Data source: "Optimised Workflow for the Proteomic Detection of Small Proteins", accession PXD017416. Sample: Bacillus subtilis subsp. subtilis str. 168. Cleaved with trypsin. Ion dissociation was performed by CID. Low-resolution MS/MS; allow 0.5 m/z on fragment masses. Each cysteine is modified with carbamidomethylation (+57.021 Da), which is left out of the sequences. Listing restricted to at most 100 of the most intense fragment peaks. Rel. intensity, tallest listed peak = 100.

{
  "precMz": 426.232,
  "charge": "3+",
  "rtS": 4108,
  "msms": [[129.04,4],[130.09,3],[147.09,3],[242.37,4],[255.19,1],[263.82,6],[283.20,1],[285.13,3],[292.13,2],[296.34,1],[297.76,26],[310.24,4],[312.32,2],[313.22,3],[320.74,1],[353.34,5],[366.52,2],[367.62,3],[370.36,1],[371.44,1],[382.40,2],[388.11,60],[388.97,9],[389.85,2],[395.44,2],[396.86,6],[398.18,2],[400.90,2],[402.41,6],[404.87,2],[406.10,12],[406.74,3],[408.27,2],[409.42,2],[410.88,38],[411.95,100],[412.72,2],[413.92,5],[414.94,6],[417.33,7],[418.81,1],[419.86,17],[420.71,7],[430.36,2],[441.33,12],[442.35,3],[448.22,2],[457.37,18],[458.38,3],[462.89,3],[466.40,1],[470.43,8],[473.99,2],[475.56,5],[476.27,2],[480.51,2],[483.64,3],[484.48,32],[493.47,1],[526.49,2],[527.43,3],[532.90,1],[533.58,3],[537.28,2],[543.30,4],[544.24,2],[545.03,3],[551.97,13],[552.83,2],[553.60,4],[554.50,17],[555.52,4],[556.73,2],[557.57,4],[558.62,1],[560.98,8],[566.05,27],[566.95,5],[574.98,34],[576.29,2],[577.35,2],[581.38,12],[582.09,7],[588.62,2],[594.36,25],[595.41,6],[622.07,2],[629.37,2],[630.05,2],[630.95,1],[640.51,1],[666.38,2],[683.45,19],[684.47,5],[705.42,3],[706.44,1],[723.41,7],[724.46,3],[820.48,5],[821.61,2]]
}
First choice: (+43.01)-LRQIEHFYK, probability 0.90
PTMs: carbamylation on the N-terminus
Elemental formula: C59H89N17O15
Explained intensity: 39%
Backbone bonds with an ion: 8 of 8
Protein: Vegetative catalase (katA, P26901)
Position in protein: 454-462
Residues the ladder does not order: none
Identified fragments:
y(1): 147.09
y(4)²⁺: 297.76
y(2): 310.24
b(2): 313.22
b(6)²⁺: 410.88
b(3): 441.33
b(3) isotope: 442.35
y(3): 457.37
y(3) isotope: 458.38
b(7)²⁺: 484.48
y(8)-H2O²⁺: 551.97
b(4): 554.50
b(4) isotope: 555.52
y(8)²⁺: 560.98
b(8)²⁺: 566.05
y(4): 594.36
y(4) isotope: 595.41
b(5): 683.45
b(5) isotope: 684.47
y(5): 723.41
y(5) isotope: 724.46
b(6): 820.48
b(6) isotope: 821.61